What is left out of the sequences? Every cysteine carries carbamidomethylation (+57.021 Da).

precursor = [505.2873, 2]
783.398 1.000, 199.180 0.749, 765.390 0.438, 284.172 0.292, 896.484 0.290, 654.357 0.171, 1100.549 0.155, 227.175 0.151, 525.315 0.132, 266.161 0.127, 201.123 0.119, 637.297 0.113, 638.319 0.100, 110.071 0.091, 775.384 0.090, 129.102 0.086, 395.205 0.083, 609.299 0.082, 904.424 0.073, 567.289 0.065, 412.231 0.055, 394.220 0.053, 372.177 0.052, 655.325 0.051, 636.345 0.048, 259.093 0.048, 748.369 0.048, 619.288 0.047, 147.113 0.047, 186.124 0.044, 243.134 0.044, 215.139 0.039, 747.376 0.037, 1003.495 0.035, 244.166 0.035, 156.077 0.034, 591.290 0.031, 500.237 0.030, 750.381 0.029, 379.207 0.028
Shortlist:
#1 LIEELQHK (0.99)
Mods: none
Theoretical neutral mass: 1008.5604 Da
Share of listed intensity explained: 77%
Cleavages seen: 7 of 7
Observed mass: 1008.560 Da
Order not shown by the fragments: none
Peak assignments:
y(1) +K: 147.113
y(2) +H: 284.172
y(3) +Q: 412.231
y(4) +L: 525.315
y(5) +E: 654.357
y(6) +E: 783.398
y(7) +I: 896.484
b(2) +LI: 227.175
y(1)-H2O: 129.102
y(2)-H2O: 266.161
y(3)-H2O: 394.220
y(3)-NH3: 395.205
y(5)-H2O: 636.345
y(6)-H2O: 765.390
a(2): 199.180
int IE-CO: 215.139
int IE: 243.134
int EE: 259.093
int IEE: 372.177
int LQH: 379.207
int EELQ: 500.237
immonium H: 110.071
Apparently also in the isolation window: DIGKPVEHATAYGR (3+), giving y(5) 567.289, y(7) 775.384, y(8) 904.424, y(9) 1003.495, y(10) 1100.549

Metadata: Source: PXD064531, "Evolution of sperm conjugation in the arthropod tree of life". Recorded for this sample: organism: Cuerna striata; material: spermatostyles (pooled from several males); extract: SDS-PAGE gel slice, in-gel tryptic digest; fraction: gel slice 2. Proteins were subjected to digestion with trypsin. The mass spectrometer was Orbitrap Fusion Lumos.